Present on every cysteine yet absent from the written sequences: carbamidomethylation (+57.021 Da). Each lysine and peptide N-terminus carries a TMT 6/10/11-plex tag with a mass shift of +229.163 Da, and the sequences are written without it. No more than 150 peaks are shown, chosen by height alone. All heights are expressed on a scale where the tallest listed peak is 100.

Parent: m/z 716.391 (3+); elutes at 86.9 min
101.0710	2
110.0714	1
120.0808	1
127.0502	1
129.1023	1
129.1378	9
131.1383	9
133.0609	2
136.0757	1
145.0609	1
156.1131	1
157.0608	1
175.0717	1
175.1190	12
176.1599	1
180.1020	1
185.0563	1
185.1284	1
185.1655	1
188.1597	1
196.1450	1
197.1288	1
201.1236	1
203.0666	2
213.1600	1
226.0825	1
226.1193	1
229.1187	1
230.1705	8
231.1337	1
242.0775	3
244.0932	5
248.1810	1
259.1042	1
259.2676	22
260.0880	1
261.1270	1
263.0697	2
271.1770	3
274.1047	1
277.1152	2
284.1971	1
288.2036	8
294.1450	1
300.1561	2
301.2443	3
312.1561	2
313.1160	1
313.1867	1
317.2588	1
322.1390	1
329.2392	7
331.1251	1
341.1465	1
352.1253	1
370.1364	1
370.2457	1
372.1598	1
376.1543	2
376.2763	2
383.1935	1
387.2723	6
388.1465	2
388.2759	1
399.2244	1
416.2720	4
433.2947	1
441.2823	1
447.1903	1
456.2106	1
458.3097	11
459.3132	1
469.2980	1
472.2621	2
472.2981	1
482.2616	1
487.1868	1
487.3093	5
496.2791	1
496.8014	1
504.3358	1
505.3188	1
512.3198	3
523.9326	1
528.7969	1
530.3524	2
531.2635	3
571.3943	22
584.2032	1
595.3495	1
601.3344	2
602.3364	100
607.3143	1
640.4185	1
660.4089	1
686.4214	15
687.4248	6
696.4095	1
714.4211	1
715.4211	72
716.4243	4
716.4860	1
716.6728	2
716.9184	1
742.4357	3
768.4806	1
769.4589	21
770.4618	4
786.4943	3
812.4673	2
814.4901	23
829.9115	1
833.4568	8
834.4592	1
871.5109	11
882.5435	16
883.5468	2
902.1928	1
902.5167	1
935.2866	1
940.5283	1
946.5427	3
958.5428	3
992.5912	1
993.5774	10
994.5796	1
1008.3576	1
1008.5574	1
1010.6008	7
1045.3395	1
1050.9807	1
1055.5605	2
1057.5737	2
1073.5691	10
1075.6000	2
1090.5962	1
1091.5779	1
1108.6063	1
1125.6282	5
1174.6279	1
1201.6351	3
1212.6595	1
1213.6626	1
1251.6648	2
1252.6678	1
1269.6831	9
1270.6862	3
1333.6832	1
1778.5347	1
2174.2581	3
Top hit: VSADLVGSDQLM(+15.99)DLAVLR
Estimated confidence: 0.99
Elemental formula: C89[13C]4H160N23[15N]O31S | Cleavages seen: 16 of 17 | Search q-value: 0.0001 | Protein match: Uncharacterized serine protease YyxA (yyxA, P39668) | Stretches of unproven order: L5-V6
Marked peaks: 101.0710 Q immonium, 127.0502 internal GS-H2O, 129.1378 reporter, 131.1383 reporter, 145.0609 internal GS, 175.0717 internal SD-CO, 175.1190 y1, 185.0563 internal SD-H2O, 185.1284 internal LA, 185.1655 internal LV-CO, 201.1236 internal DL-CO, 203.0666 internal SD, 213.1600 internal LV, 229.1187 internal DL, 230.1705 intact tag, 242.0775 internal GSD-H2O, 244.0932 internal DQ, 260.0880 internal GSD, 261.1270 internal LM(+15.99), 263.0697 internal M(+15.99)D, 271.1770 y2-NH3, 274.1047 internal SAD, 284.1971 internal LAV, 288.2036 y2, 300.1561 internal ADL, 301.2443 a1, 313.1160 internal SDQ-H2O, 329.2392 b1, 331.1251 internal SDQ, 370.2457 y3-NH3, 376.1543 internal LM(+15.99)D, 387.2723 y3, 388.1465 internal GSDQ, 388.2759 y3 13C, 399.2244 internal ADLV, 416.2720 b2, 441.2823 y4-NH3, 447.1903 internal M(+15.99)DLA, 458.3097 y4, 459.3132 y4 13C, 469.2980 b3-H2O, 487.3093 b3, 528.7969 y9-H2O++, 571.3943 y5, 602.3364 b4, 686.4214 y6, 687.4248 y6 13C, 769.4589 y7-CH4SO, 770.4618 y7-CH4SO 13C, 786.4943 a6, 814.4901 b6, 833.4568 y7, 834.4592 y7 13C, 871.5109 b7, 882.5435 y8-CH4SO, 883.5468 y8-CH4SO 13C, 940.5283 b8-H2O, 946.5427 y8, 958.5428 b8, 1010.6008 y9-CH4SO, 1055.5605 b9-H2O, 1057.5737 y9-NH3, 1073.5691 b9, 1125.6282 y10-CH4SO, 1201.6351 b10, 1212.6595 y11-CH4SO, 1213.6626 y11-CH4SO 13C, 1269.6831 y12-CH4SO, 1270.6862 y12-CH4SO 13C, 1333.6832 y12

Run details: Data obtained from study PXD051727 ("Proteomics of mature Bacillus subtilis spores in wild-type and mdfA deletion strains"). The sample is from Bacillus subtilis PY79. Sample details: strain: PY79; material: mature spores; extract: high pH reversed-phase peptide fraction; fraction: 4. Digestion protease: trypsin. The instrument in this experiment was Orbitrap Fusion.